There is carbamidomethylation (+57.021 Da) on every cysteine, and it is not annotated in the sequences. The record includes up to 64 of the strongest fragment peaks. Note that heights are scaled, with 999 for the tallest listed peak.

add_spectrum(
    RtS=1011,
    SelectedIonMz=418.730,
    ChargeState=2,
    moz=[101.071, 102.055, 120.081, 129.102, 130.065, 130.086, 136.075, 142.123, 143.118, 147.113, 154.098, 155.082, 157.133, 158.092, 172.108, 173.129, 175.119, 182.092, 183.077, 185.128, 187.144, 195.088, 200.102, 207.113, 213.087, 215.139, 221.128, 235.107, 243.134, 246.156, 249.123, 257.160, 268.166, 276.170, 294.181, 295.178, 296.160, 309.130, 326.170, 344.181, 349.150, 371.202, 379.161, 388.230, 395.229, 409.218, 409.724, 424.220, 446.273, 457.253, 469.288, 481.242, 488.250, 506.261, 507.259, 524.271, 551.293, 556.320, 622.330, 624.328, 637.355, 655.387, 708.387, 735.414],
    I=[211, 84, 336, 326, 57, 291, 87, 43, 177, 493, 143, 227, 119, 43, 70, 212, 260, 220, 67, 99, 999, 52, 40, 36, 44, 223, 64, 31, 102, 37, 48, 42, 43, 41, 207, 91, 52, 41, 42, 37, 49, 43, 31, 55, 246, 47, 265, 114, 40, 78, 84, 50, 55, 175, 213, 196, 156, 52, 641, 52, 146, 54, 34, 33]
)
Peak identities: 147.113 = y(1)+, 294.181 = y(2)+, 395.229 = y(3)+, 524.271 = y(4)+, 637.355 = y(5)+, 708.387 = y(6)+, 200.102 = b(2)+, 129.102 = y(1)-H2O+, 130.086 = y(1)-NH3+, 276.170 = y(2)-H2O+, 506.261 = y(4)-H2O+, 182.092 = b(2)-H2O+, 183.077 = b(2)-NH3+, 295.178 = b(3)-H2O+, 296.160 = b(3)-NH3+, 424.220 = b(4)-H2O+, 101.071 = a(1)+, 172.108 = a(2)+, 409.724 = precursor-H2O++, 326.170 = int. LET-H2O, 344.181 = int. LET, 102.055 = imm. E, 120.081 = imm. F
Top hit: QALETFK
ID confidence: 0.99
Modifications: none; Formula: C38H61N9O12; Monoisotopic mass: 835.4440 Da; Explained intensity: 43%; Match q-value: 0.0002; Stretches of unproven order: none
Likely interfering peptide: TLAYNVR, 2+, precursor 418.74. Ions: 175.119 = y(1)+, 215.139 = b(2)+, 388.230 = y(3)+, 551.293 = y(4)+, 622.330 = y(5)+, 735.414 = y(6)+

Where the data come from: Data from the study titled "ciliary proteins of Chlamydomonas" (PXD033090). Source organism: Chlamydomonas reinhardtii. Experimental condition: strain: 21gr (CC-1690, mt+); genotype: wild type; material: cilia. Digestion enzyme: trypsin. MS/MS on Q Exactive HF, fragmentation by HCD.